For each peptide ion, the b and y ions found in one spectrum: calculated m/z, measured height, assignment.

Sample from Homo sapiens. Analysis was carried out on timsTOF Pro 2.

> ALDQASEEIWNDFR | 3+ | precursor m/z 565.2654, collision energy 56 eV
175.1190 ; intensité 23 <y1> / 185.1284 ; intensité 33 <b2> / 300.1554 ; intensité 21 <b3> / 322.1874 ; intensité 100 <y2> / 428.2140 ; intensité 5 <b4>
437.2143 ; intensité 18 <y3> / 499.2511 ; intensité 15 <b5> / 551.2573 ; intensité 34 <y4> / 586.2831 ; intensité 5 <b6> / 715.3257 ; intensité 12 <b7>
737.3365 ; intensité 46 <y5> / 844.3683 ; intensité 8 <b8> / 850.4206 ; intensité 15 <y6> / 979.4632 ; intensité 11 <y7> / 1108.5059 ; intensité 25 <y8>
1195.5378 ; intensité 3 <y9> / 1266.5750 ; intensité 11 <y10>

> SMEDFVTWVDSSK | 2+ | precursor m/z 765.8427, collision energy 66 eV
234.1448 ; intensité 76 <y2> / 321.1768 ; intensité 100 <y3> / 348.1224 ; intensité 31 <b3> / 436.2038 ; intensité 70 <y4> / 463.1493 ; intensité 40 <b4>
535.2722 ; intensité 33 <y5> / 610.2177 ; intensité 13 <b5> / 721.3515 ; intensité 36 <y6> / 822.3992 ; intensité 55 <y7> / 921.4677 ; intensité 43 <y8>
996.4131 ; intensité 31 <b8> / 1068.5360 ; intensité 14 <y9> / 1183.5630 ; intensité 13 <y10> / 1312.6056 ; intensité 28 <y11> / 1384.5725 ; intensité 22 <b12>

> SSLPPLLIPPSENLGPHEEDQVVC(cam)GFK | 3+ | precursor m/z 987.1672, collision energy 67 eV
288.1554 ; intensité 64 <b3> / 294.1812 ; intensité 31 <y2> / 351.2027 ; intensité 53 <y3> / 385.2082 ; intensité 29 <b4> / 482.2609 ; intensité 32 <b5>
511.2333 ; intensité 42 <y4> / 541.2527 ; intensité 41 <y9++> / 595.3450 ; intensité 27 <b6> / 610.3018 ; intensité 41 <y5> / 674.3035 ; intensité 32 <y11++>
708.4291 ; intensité 45 <b7> / 709.3702 ; intensité 31 <y6> / 751.3406 ; intensité 54 <y13++> / 821.5131 ; intensité 26 <b8> / 837.4287 ; intensité 70 <y7>
864.9041 ; intensité 49 <y15++> / 918.5659 ; intensité 40 <b9> / 929.4254 ; intensité 26 <y16++> / 952.4557 ; intensité 32 <y8> / 1021.4678 ; intensité 33 <y18++>
1069.9943 ; intensité 100 <y19++> / 1081.4983 ; intensité 23 <y9> / 1126.5363 ; intensité 7 <y20++> / 1183.0782 ; intensité 49 <y21++> / 1210.5409 ; intensité 22 <y10>
1288.1467 ; intensité 57 <y23++> / 1336.6731 ; intensité 6 <y24++> / 1347.5997 ; intensité 7 <y11> / 1444.6526 ; intensité 7 <y12> / 1501.6740 ; intensité 13 <y13>
1944.8756 ; intensité 31 <y17>

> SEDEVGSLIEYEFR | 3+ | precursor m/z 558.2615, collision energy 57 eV
217.0819 ; intensité 19 <b2> / 322.1874 ; intensité 49 <y2> / 332.1088 ; intensité 100 <b3> / 451.2299 ; intensité 67 <y3> / 461.1514 ; intensité 60 <b4>
557.2824 ; intensité 54 <y9++> / 560.2198 ; intensité 61 <b5> / 614.2933 ; intensité 82 <y4> / 743.3359 ; intensité 60 <y5> / 856.4199 ; intensité 60 <y6>
969.5040 ; intensité 37 <y7>

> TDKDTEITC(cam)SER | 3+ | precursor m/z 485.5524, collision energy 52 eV
175.1190 ; intensité 35 <y1> / 217.0819 ; intensité 30 <b2> / 281.1294 ; intensité 20 <b5++> / 304.1616 ; intensité 31 <y2> / 345.1768 ; intensité 15 <b3>
391.1936 ; intensité 61 <y3> / 460.2038 ; intensité 19 <b4> / 551.2242 ; intensité 55 <y4> / 561.2515 ; intensité 12 <b5> / 576.2479 ; intensité 6 <b10++>
652.2719 ; intensité 100 <y5> / 690.2941 ; intensité 15 <b6> / 765.3560 ; intensité 8 <y6> / 803.3781 ; intensité 8 <b7> / 894.3986 ; intensité 5 <y7>
995.4462 ; intensité 11 <y8> / 1110.4731 ; intensité 5 <y9>

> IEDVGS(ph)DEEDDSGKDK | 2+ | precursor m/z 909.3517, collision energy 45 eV
147.1128 ; intensité 100 <y1> / 243.1339 ; intensité 11 <b2> / 262.1397 ; intensité 14 <y2> / 358.1609 ; intensité 27 <b3> / 390.2347 ; intensité 16 <y3>
447.2562 ; intensité 24 <y4> / 457.2293 ; intensité 15 <b4> / 534.2882 ; intensité 39 <y5> / 649.3151 ; intensité 40 <y6> / 764.3421 ; intensité 26 <y7>
796.2761 ; intensité 4 <b7> / 893.3847 ; intensité 19 <y8> / 1022.4272 ; intensité 19 <y9> / 1137.4542 ; intensité 11 <y10> / 1304.4526 ; intensité 4 <y11>
1361.4740 ; intensité 5 <y12> / 1460.5425 ; intensité 17 <y13> / 1575.5695 ; intensité 3 <y14>